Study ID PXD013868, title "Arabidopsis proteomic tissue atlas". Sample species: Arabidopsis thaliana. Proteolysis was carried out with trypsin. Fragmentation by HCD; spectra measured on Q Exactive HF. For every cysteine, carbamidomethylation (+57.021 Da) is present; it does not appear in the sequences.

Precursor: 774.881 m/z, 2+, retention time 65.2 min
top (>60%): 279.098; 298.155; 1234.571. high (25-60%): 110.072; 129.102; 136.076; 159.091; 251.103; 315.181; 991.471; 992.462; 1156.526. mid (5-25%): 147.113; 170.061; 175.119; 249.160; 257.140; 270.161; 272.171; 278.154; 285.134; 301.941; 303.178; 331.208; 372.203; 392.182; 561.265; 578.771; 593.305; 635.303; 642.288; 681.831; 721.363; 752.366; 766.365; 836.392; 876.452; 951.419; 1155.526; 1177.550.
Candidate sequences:
1. WKGWDTTIEEQR [90%]
Modifications: none | Explained intensity: 40% | Bonds covered: 8 of 11 | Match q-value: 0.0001
Peak labels: y10 = 1234.571, b2-17 = 298.155, b2 = 315.181, immonium W = 159.091, y8 = 991.471, y11^2+ = 681.831, y7 = 876.452, y2 = 303.178, y1 = 175.119, b3 = 372.203, y9 = 1177.550, y4 = 561.265, parent-17^2+ = 766.365